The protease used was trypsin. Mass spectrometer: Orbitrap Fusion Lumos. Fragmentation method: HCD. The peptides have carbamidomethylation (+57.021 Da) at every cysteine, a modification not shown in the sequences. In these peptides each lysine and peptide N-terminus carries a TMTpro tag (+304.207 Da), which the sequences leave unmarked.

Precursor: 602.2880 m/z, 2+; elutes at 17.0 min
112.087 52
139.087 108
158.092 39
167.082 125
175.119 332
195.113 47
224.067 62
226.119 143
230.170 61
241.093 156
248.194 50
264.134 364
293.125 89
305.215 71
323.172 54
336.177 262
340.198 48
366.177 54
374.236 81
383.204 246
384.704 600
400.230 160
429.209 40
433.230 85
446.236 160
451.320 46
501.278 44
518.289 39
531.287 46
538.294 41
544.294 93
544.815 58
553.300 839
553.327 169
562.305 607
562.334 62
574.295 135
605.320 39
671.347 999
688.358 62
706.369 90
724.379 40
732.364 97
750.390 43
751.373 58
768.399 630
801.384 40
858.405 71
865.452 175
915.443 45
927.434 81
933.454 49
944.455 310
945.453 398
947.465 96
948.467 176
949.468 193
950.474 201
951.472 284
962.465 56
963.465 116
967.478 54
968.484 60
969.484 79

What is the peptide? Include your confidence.
S[+79.9663]GSSTPQR - 98%

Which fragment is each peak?
* 175.119 = y1+
* 400.230 = y3+
* 501.278 = y4+
* 732.364 = y7+
* 158.092 = y1-NH3+
* 383.204 = y3-NH3+
* 518.289 = b3-H3PO4+
* 605.320 = b4-H3PO4+
* 706.369 = b5-H3PO4+
* 553.300 = precursor-H3PO4++
* 112.087 = imm R-NH3
* 305.215 = intact tag